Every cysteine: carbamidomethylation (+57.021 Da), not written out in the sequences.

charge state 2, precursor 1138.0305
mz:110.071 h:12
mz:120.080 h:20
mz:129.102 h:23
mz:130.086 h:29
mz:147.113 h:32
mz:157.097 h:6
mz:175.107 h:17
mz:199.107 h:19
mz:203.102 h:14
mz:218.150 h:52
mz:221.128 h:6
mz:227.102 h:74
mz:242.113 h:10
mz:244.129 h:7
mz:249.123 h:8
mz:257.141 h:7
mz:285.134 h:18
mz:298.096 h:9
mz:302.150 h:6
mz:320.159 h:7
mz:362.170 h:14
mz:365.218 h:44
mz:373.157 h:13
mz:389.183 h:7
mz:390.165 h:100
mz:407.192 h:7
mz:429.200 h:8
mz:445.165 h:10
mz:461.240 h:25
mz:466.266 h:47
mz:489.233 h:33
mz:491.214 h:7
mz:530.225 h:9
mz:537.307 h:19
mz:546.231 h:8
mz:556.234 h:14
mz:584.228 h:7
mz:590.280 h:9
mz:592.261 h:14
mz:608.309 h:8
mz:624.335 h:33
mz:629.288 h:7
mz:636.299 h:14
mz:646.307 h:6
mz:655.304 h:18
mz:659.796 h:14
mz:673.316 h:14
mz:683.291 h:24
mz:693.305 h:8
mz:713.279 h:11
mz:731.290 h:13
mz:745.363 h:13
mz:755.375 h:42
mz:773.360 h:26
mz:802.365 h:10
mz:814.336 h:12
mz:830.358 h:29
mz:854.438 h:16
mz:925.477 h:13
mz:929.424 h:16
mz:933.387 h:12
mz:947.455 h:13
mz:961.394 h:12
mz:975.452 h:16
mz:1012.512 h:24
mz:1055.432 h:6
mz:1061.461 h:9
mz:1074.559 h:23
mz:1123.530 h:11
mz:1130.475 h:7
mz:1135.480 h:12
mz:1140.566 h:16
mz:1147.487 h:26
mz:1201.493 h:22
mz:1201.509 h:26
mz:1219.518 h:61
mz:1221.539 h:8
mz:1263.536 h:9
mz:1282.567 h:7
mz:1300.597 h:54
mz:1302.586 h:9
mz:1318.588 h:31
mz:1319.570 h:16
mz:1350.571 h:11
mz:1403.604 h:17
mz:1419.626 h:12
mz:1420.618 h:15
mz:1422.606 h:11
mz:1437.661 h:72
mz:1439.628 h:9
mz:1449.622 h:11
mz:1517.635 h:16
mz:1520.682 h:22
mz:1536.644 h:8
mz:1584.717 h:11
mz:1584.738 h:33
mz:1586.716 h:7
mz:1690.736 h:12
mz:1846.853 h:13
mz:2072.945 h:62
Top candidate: TTPEYVFHCQSAVMSATFAK (99%)
Modifications: only the fixed ones | Chemical formula: C101H151N25O31S2 | Cleavages seen: 17 of 19 | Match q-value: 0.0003 | Order taken from the database: P3-E4
Fragment assignments: 110.07 (immonium H) | 120.08 (immonium F) | 129.10 (y1-18) | 130.09 (y1-17) | 147.11 (y1) | 175.11 (a2) | 199.11 (internal-TP) | 203.10 (b2) | 218.15 (y2) | 221.13 (internal-TF-28) | 227.10 (internal-PE) | 249.12 (internal-TF) | 257.14 (internal-FH-28) | 285.13 (internal-FH) | 298.10 (internal-HC) | 302.15 (internal-ATF-18) | 320.16 (internal-ATF) | 365.22 (y3) | 389.18 (internal-SAVM) | 390.17 (internal-PEY) | 407.19 (internal-SATF) | 429.20 (b4) | 445.17 (internal-FHC) | 466.27 (y4) | 489.23 (internal-PEYV) | 491.21 (internal-TPEY) | 537.31 (y5) | 592.26 (b5) | 624.34 (y6) | 636.30 (internal-PEYVF) | 673.32 (b6-18) | 755.38 (y7) | 773.36 (internal-PEYVFH) | 854.44 (y8) | 925.48 (y9) | 947.46 (a8) | 975.45 (b8) | 1012.51 (y10) | 1123.53 (y11-17) | 1135.48 (b9) | 1140.57 (y11) | 1263.54 (b10) | 1282.57 (y12-18) | 1300.60 (y12) | 1350.57 (b11) | 1403.60 (b12-18) | 1419.63 (y13-18) | 1420.62 (y13-17) | 1437.66 (y13) | 1520.68 (b13) | 1584.74 (y14) | 1846.85 (y16) | 2072.95 (y18)

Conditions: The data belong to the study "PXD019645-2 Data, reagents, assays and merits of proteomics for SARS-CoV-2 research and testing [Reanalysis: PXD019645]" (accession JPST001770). Protease used: trypsin. Instrument = Orbitrap Fusion Lumos.